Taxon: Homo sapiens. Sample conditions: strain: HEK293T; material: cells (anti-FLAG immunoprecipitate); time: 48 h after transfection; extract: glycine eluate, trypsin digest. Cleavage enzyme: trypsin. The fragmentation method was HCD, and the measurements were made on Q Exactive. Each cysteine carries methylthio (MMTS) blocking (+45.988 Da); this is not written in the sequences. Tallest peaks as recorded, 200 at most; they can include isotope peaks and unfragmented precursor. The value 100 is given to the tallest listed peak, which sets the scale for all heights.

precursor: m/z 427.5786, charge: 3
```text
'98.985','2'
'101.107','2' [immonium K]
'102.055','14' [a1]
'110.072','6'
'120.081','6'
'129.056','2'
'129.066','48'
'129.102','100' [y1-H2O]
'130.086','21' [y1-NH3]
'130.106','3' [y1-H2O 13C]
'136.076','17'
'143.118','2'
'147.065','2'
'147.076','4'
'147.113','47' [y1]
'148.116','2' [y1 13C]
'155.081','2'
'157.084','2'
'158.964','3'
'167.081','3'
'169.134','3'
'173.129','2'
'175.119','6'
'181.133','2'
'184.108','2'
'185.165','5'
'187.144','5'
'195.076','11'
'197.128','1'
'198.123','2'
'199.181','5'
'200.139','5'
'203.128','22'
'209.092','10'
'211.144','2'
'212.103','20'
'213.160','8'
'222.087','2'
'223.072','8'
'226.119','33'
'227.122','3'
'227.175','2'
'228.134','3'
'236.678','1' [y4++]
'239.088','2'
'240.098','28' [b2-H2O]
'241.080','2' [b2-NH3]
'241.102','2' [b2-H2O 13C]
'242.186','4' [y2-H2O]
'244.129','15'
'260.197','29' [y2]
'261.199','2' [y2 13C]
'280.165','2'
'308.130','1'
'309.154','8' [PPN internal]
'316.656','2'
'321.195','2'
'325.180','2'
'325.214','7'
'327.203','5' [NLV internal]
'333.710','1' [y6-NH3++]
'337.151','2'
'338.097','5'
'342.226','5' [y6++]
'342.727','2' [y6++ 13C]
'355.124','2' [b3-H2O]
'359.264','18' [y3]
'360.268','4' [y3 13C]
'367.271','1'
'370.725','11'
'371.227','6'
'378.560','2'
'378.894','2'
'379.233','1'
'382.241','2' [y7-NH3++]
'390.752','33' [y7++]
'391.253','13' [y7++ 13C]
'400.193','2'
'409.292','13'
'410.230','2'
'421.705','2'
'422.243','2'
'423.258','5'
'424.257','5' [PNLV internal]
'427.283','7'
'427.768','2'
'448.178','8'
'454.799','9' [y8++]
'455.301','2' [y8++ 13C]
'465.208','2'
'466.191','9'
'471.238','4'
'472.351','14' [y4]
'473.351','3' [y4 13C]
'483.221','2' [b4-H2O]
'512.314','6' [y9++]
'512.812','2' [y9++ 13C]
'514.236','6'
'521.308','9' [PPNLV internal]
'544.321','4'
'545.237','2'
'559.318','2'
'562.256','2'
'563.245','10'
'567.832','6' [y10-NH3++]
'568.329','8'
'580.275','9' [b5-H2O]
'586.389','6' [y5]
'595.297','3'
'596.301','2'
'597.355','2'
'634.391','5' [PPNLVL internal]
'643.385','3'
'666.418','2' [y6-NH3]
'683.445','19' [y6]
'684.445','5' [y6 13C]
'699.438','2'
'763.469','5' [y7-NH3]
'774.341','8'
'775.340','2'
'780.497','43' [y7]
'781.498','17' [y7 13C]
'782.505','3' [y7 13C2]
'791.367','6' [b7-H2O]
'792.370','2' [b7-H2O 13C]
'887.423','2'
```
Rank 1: EQDKPPNLVLK - very strong
Modified residues: none
Monoisotopic mass: 1279.7136 Da
Precursor mass error: +0.3 ppm
Matched intensity: 55%
Bonds covered: 9 of 10
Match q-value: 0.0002
Species: Homo sapiens
Observed mass: 1279.714 Da
Residues whose order the peaks leave open: E1-Q2